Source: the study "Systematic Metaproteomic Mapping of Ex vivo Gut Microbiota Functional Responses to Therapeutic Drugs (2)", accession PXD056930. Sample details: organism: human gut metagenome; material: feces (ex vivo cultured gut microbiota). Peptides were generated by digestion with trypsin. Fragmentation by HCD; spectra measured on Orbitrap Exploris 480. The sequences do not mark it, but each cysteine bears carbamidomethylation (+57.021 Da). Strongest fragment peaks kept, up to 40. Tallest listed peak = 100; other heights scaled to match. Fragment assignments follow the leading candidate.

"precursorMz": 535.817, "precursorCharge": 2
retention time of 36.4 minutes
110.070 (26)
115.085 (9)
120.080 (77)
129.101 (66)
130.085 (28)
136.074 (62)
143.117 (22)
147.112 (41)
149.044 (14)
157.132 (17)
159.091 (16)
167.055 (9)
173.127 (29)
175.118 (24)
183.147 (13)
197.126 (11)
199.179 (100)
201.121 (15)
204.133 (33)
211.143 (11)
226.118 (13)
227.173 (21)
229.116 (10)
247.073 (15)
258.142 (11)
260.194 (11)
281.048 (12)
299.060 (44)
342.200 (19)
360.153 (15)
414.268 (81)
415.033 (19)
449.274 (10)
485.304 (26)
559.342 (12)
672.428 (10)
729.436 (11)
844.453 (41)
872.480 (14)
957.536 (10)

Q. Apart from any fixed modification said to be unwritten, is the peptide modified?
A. No modifications to list.

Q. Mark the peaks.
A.
147.112	y1 +K
204.133	y2 +G
414.268	y4 +PI
485.304	y5 +A
844.453	y8 +DMI
957.536	y9 +I
227.173	b2 +II
342.200	b3 +D
129.101	y1-H2O
130.085	y1-NH3
199.179	a2
360.153	int. IDM

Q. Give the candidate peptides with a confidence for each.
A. {"IIDMIAPIGK": "99%"}

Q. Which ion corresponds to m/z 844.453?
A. m/z 844.453: y8, the last 8 residues (DMIAPIGK), charge 1+.

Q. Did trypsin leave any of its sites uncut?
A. Missed sites: 0.